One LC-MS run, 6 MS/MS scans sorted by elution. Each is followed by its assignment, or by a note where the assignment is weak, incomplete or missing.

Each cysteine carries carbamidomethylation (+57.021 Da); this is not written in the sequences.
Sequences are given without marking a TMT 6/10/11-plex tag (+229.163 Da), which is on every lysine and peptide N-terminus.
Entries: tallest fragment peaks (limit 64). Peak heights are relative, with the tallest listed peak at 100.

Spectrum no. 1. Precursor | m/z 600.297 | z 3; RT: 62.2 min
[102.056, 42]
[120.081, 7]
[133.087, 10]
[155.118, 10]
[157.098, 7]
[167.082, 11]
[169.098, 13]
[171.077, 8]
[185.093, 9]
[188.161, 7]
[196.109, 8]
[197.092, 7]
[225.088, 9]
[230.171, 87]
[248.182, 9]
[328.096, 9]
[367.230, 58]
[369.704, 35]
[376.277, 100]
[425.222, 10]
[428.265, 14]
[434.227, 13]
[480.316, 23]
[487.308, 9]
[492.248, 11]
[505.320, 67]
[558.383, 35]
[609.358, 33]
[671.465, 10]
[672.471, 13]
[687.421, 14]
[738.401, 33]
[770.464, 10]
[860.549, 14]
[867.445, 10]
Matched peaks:
376.277 → y1
505.320 → y2
367.230 → b1
480.316 → b2
609.358 → b3
738.401 → b4
369.704 → b4 2+
867.445 → b5
434.227 → b5 2+
487.308 → y2-H2O
687.421 → y4-H3PO4
425.222 → b5-H2O 2+
102.056 → immonium E
230.171 → whole tag
Candidate peptides:
* HLEEEM[Oxidation]S[Phospho]LEK (0.99)

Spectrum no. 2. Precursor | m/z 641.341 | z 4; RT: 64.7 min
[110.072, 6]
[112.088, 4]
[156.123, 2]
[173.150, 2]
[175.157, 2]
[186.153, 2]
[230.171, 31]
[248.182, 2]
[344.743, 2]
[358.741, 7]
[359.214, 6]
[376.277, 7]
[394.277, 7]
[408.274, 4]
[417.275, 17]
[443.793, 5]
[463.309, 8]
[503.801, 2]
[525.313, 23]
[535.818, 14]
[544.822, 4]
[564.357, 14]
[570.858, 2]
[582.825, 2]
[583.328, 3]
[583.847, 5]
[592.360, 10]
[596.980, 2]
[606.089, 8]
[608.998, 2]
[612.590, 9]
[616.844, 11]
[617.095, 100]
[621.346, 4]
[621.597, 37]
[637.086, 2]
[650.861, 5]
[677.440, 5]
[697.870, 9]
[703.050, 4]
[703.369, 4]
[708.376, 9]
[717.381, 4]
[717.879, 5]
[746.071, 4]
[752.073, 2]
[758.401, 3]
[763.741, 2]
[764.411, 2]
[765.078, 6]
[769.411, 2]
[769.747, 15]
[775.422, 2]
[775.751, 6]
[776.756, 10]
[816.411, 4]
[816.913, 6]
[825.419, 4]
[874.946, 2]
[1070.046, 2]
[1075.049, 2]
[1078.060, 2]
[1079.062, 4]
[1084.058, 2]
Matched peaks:
376.277 → y1
463.309 → y2
564.357 → y3
677.440 → y4
417.275 → y5 2+
525.313 → y7 2+
582.825 → y8 2+
697.870 → y10 2+
359.214 → b1
358.741 → b2 2+
408.274 → b3 2+
443.793 → b4 2+
825.419 → y13-H3PO4 2+
874.946 → y14-H3PO4 2+
535.818 → b6-H3PO4 2+
650.861 → b8-H3PO4 2+
708.376 → b9-H3PO4 2+
816.411 → b11-H3PO4 2+
616.844 → p-H3PO4 4+
637.086 → p-NH3 4+
112.088 → immonium R-NH3
230.171 → whole tag
816.913 → b11-H3PO4 2+ isotope
Candidate peptides:
* EKVAS[Phospho]DTEDTDRITSK (0.95)

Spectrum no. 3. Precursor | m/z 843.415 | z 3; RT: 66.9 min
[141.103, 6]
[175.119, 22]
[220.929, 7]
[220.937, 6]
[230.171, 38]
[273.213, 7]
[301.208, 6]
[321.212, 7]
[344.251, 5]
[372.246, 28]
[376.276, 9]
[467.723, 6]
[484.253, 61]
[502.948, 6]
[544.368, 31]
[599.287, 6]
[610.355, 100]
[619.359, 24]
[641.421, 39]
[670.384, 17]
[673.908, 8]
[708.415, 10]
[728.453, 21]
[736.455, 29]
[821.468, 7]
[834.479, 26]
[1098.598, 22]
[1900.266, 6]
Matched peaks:
376.276 → y1
544.368 → y3
641.421 → y4
321.212 → y4 2+
728.453 → y5
1098.598 → y9
670.384 → b4-H3PO4
467.723 → b6-H3PO4 2+
230.171 → whole tag
Candidate peptides:
* RS[Phospho]SQPS[Phospho]PTTVPASDSPPAK (0.45)
* RSS[Phospho]QPS[Phospho]PTTVPASDSPPAK (0.45)
The doubt is over which residue is modified.

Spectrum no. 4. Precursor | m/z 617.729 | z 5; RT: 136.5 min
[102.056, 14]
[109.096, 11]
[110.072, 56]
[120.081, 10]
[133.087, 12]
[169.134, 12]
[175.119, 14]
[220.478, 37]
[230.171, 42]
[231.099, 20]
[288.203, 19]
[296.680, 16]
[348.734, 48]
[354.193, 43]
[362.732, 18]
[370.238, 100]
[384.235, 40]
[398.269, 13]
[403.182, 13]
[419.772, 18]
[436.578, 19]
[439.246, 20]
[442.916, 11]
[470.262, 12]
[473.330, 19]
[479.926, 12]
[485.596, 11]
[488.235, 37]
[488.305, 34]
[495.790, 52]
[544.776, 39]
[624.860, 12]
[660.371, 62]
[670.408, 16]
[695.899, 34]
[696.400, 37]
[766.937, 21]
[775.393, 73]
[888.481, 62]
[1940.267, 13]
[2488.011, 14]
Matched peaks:
175.119 → y1
624.860 → y10 2+
695.899 → y12 2+
766.937 → y14 2+
403.182 → b4 2+
488.235 → b6 2+
544.776 → b7 2+
296.680 → b3-H3PO4 2+
354.193 → b4-H3PO4 2+
439.246 → b6-H3PO4 2+
495.790 → b7-H3PO4 2+
231.099 → internal-TE
102.056 → immonium E
110.072 → immonium H
230.171 → whole tag
696.400 → y12 2+ isotope
Candidate peptides:
* RHS[Phospho]DVALPHTEAAAAVSAETTAGKR (0.90)

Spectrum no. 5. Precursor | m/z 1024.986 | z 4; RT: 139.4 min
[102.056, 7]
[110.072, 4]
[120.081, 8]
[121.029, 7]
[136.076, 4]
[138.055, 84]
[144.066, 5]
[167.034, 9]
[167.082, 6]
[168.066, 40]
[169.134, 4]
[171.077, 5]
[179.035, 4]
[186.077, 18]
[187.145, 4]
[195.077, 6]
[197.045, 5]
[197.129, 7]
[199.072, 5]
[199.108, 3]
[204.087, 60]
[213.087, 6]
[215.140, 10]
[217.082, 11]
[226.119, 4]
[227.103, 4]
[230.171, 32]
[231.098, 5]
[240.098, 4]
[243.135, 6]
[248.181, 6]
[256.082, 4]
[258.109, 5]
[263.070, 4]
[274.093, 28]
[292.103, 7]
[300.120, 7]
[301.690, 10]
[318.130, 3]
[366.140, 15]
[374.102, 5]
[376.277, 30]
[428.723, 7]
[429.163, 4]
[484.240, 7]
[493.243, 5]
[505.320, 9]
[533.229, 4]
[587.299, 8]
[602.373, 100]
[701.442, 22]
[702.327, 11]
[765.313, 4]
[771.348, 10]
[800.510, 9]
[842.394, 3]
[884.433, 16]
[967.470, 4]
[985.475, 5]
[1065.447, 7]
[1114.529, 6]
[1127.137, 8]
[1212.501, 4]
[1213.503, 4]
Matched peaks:
376.277 → y1
505.320 → y2
602.373 → y3
301.690 → y3 2+
701.442 → y4
800.510 → y5
587.299 → b3
702.327 → b4
1212.501 → b8
771.348 → b5-H3PO4
884.433 → b6-H3PO4
985.475 → b7-H3PO4
1065.447 → b7-H2O
1114.529 → b8-H3PO4
300.120 → internal-TDT-H2O
318.130 → internal-TDT
102.056 → immonium E
120.081 → immonium F
230.171 → whole tag
1213.503 → b8 isotope
Candidate peptides:
* NQDDS[Phospho]LTETDTLEITDQDM[Oxidation]FGDVSTSLVVPEK (0.90)

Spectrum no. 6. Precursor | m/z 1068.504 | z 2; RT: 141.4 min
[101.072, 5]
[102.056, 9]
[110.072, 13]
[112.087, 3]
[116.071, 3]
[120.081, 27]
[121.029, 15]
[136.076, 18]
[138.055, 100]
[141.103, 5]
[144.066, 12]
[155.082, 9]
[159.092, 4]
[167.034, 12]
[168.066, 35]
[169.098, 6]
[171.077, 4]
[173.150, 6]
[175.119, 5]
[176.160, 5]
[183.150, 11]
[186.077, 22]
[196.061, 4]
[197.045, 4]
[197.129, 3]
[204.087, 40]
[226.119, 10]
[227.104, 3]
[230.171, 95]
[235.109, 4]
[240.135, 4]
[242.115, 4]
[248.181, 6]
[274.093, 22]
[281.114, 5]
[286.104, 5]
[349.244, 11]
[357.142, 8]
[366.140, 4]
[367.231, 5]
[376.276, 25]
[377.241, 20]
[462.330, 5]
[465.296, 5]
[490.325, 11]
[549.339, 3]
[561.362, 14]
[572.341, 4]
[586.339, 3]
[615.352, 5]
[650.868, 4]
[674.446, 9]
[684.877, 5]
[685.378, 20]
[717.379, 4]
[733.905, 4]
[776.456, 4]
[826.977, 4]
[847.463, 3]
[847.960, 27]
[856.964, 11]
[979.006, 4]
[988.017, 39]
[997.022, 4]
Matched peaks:
281.114 → y2
377.241 → b1
490.325 → b2
561.362 → b3
674.446 → b4
349.244 → a1
462.330 → a2
102.056 → immonium E
112.087 → immonium R-NH3
120.081 → immonium F
230.171 → whole tag
Candidate peptides:
* FLALM[Oxidation]REEGAS[Phospho]PLDFD (0.90)

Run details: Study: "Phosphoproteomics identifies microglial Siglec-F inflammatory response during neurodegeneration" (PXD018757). In terms of species, the sample is from Mus musculus. Phosphoproteomics of mouse models of neurodegeneration (CK-p25, 5XFAD, Tau P301S) in hippocampus and cortex, compared with wild-type or control mice. TMT-multiplexed peptides were enriched for phosphotyrosine, MAPK/CDK substrate motifs or global phosphopeptides. The digestion used trypsin. Acquired with HCD fragmentation.